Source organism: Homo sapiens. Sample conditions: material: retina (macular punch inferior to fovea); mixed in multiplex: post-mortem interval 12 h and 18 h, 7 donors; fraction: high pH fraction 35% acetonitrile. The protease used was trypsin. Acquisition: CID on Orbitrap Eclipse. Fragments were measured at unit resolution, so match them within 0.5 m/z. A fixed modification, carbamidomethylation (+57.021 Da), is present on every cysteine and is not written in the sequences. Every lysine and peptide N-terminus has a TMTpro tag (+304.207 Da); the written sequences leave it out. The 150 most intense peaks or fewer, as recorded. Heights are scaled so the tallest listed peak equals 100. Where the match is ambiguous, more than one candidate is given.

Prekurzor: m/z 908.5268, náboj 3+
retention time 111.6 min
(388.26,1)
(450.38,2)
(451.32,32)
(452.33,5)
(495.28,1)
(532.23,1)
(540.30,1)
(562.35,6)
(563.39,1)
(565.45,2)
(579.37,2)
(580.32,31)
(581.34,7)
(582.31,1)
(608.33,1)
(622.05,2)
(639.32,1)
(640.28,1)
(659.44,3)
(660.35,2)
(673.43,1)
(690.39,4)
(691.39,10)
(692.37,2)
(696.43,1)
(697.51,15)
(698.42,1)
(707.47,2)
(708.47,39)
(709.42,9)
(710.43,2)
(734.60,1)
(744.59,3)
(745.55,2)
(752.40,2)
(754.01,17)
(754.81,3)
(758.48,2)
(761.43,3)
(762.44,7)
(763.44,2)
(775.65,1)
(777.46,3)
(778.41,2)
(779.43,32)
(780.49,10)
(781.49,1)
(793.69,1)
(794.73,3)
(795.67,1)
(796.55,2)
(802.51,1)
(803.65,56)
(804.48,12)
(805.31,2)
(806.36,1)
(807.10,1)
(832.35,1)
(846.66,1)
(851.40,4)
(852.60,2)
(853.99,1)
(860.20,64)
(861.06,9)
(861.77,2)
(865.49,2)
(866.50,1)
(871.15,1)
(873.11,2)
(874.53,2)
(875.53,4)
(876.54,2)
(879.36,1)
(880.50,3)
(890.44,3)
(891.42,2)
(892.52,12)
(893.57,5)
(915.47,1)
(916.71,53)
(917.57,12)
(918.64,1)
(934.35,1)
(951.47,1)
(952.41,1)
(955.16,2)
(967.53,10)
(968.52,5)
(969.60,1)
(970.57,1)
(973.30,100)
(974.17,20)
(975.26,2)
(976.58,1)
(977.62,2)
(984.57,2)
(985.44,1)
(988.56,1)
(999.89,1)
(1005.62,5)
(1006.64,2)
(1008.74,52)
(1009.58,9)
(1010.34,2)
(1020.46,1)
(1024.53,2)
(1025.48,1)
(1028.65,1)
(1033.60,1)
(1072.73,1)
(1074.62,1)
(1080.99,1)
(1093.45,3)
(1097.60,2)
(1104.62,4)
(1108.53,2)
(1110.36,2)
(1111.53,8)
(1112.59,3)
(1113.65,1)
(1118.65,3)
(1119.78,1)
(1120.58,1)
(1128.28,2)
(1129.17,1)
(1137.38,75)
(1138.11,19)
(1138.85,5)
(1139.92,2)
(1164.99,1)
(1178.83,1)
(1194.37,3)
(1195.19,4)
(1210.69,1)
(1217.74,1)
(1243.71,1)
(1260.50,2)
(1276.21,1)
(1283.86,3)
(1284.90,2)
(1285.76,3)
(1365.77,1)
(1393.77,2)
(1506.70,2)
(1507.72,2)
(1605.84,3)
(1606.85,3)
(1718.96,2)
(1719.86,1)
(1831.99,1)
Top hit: AWELYGSPNALVLLIAQEK [99%]
Mods: only the fixed ones; Monoisotopic mass: 2722.5555 Da; Mass error: +1.1 ppm; Backbone bonds with an ion: 13 of 18; Species: Homo sapiens
Ions assigned: y1 (451.32), y2 (580.32), y3 (708.47), y4 (779.43), y5 (892.52), y6 (1005.62), y7 (1118.65), b3 (691.39), b5 (967.53), b6 (1024.53), b7 (1111.53), b10²⁺ (697.51), b11 (1506.70), b11²⁺ (754.01), b12 (1605.84), b12²⁺ (803.65), b13²⁺ (860.20), b14²⁺ (916.71), b15²⁺ (973.30), b16²⁺ (1008.74), b18²⁺ (1137.38), y3-H2O (690.39), y4-H2O (761.43), y4-NH3 (762.44), y5-NH3 (875.53), y1+i (452.33), y2+i (581.34), b3+i (692.37), y3+i (709.42), y4-NH3+i (763.44), y4+i (780.49), y5-NH3+i (876.54), y5+i (893.57), b5+i (968.52), y6+i (1006.64), b6+i (1025.48), b7+i (1112.59), y7+i (1119.78), b11+i (1507.72), b12+i (1606.85)